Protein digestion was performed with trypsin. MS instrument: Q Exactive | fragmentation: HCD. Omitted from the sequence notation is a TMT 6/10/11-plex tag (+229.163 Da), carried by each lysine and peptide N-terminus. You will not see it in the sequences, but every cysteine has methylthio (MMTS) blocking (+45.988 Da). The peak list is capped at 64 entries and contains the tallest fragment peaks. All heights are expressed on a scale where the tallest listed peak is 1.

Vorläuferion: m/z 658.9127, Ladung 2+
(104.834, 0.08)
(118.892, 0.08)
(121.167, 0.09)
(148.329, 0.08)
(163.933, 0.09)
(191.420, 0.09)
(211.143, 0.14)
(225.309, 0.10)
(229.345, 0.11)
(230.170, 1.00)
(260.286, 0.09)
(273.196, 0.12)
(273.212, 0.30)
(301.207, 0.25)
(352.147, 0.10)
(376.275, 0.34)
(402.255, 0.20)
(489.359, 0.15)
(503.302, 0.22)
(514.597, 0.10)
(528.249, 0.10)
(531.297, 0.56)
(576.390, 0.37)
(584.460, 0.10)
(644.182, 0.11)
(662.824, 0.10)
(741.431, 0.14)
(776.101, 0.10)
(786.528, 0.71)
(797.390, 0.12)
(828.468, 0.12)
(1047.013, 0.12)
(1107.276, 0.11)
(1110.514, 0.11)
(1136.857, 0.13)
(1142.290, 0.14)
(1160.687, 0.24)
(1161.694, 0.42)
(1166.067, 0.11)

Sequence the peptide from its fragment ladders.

With a charge of 2+, the precursor at m/z 658.9127 amounts to 1315.811 Da as a neutral molecule.

We read the y series from the C-terminus, starting from water plus a proton (19.018):
y1 376.275: +357.257 = K(+229.16)
y2 489.359: +113.084 = L/I
y3 576.390: +87.031 = S
y5 786.528: +210.138 = perhaps L/I + P (order unknown)
Delta (MH+ - last y): 530.29 = a gap (residues unknown)

From the N-terminus, the b series, with one proton (1.007) as its origin:
b1 301.207: +300.200 = A with the terminal +229.16
b2 402.255: +101.048 = T
b3 531.297: +129.042 = E
b5 741.431: +210.134 = perhaps L/I + P (order unknown)
b6 828.468: +87.037 = S
The whole peptide (MH+ - H2O) lies 470.34 above the last b ion, matching perhaps K(+229.16) + L/I (order unknown)

Partial sequence: ATE{210.134}SLK. Leu and Ile weigh the same, so both are written L.

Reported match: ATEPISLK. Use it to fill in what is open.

210.134 = PI (calculated 210.137)
Its calculated mass is 1315.812 Da, and the precursor gives 1315.811.

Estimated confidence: 99%
Fragment matches:
211.143: PI internal
230.170: tag ion
273.212: a1
301.207: b1
376.275: y1
402.255: b2
489.359: y2
503.302: a3
531.297: b3
576.390: y3
741.431: b5
786.528: y5
828.468: b6